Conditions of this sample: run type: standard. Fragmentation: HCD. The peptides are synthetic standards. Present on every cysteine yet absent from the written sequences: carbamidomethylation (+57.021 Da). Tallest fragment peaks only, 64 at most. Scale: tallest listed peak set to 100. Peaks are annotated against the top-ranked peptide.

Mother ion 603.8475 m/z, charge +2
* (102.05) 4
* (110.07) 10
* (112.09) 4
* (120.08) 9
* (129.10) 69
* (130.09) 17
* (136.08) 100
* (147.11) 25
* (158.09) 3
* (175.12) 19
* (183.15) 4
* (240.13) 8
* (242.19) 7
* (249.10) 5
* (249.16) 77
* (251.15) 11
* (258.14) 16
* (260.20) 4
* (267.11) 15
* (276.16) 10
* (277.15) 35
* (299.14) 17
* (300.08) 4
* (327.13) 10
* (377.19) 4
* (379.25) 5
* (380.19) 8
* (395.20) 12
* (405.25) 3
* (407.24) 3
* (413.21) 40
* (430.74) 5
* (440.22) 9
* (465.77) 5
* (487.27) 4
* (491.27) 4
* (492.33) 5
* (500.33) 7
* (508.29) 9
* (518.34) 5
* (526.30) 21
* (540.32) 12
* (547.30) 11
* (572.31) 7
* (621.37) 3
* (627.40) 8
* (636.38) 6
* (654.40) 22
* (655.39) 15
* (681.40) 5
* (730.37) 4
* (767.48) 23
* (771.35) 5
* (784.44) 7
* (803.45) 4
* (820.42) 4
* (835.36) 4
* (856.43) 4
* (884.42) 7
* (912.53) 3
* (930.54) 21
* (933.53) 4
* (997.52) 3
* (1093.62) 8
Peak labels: 102.05 is imm E; 110.07 is imm H; 129.10 is y1-H2O; 130.09 is y1-NH3; 136.08 is imm Y; 147.11 is y1; 242.19 is internal LK; 249.10 is internal HE-H2O; 249.16 is a2; 251.15 is internal LH; 258.14 is y2-H2O; 267.11 is internal HE; 276.16 is y2; 277.15 is b2; 299.14 is internal YY-CO; 327.13 is internal YY; 379.25 is internal KLH; 380.19 is internal LHE; 395.20 is y3-H2O; 405.25 is internal YLK; 413.21 is y3; 440.22 is b3; 465.77 is y7^2; 492.33 is internal LKLH; 508.29 is y4-H2O; 518.34 is internal YLKL; 526.30 is y4; 547.30 is y8^2; 636.38 is y5-H2O; 654.40 is y5; 681.40 is b5; 767.48 is y6; 912.53 is y7-H2O; 930.54 is y7; 1093.62 is y8
Likeliest peptide: IYYLKLHEK (near certain)
Mods: none | Formula: C59H91N13O14 | Calculated monoisotopic mass: 1205.6808 Da | Intensity explained: 79% | Neutral mass: 1205.680 Da | Order not shown by the fragments: none